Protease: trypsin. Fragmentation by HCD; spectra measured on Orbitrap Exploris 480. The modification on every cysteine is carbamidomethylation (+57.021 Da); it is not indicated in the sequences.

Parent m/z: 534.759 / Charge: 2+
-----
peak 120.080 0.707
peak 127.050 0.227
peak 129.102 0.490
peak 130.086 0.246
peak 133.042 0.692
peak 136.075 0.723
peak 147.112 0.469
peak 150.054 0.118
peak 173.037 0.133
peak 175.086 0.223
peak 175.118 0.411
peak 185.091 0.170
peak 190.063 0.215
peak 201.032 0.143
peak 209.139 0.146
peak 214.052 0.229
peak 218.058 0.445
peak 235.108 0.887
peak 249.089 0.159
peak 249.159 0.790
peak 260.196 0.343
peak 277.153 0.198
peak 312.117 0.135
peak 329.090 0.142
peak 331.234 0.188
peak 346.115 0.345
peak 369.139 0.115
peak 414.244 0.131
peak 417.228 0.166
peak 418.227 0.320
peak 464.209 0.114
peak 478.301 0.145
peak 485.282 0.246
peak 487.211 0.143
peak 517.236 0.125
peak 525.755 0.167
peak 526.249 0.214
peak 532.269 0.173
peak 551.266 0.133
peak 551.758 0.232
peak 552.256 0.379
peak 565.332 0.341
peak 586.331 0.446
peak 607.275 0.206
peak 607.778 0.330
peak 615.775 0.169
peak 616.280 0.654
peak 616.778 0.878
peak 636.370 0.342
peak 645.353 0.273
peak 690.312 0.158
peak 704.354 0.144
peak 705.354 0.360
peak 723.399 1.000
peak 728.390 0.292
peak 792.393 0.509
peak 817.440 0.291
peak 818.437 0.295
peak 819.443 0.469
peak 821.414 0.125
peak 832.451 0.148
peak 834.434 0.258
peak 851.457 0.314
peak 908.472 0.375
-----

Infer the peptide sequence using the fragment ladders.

The neutral mass of the precursor (m/z 534.759, 2+) is 1067.503 Da.

With water plus a proton (19.018) as the starting point, the y ladder from the C-terminus reads:
y1 147.112: +128.094 = K
y2 260.196: +113.084 = L/I
y3 331.234: +71.038 = A
y4 478.301: +147.067 = F
y5 565.332: +87.031 = S
y6 636.370: +71.038 = A
y7 723.399: +87.029 = S
y8 851.457: +128.058 = Q
y9 908.472: +57.015 = G
Whole peptide (MH+) minus the last y ion: 160.04 = C(+57.02)

In the b series, reading runs from the N-terminus and begins at a proton (1.007):
b2 218.058: +217.051 = tentatively C(+57.02) + G, order unknown
b3 346.115: +128.057 = Q

With a calculated mass of 1067.507 Da, CGQSASFALK is the matched peptide. The mass differences alone cannot distinguish L from I.

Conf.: 0.99
Peak assignments: {"147.112": "y(1) +K", "260.196": "y(2) +L", "331.234": "y(3) +A", "478.301": "y(4) +F", "565.332": "y(5) +S", "636.370": "y(6) +A", "723.399": "y(7) +S", "851.457": "y(8) +Q", "908.472": "y(9) +G", "218.058": "b(2) +CG", "346.115": "b(3) +Q", "129.102": "y(1)-H2O", "130.086": "y(1)-NH3", "834.434": "y(8)-NH3", "417.228": "y(8)-H2O++", "329.090": "b(3)-NH3", "133.042": "a(1)", "190.063": "a(2)", "525.755": "precursor-H2O++", "526.249": "precursor-NH3++", "120.080": "imm(F)"}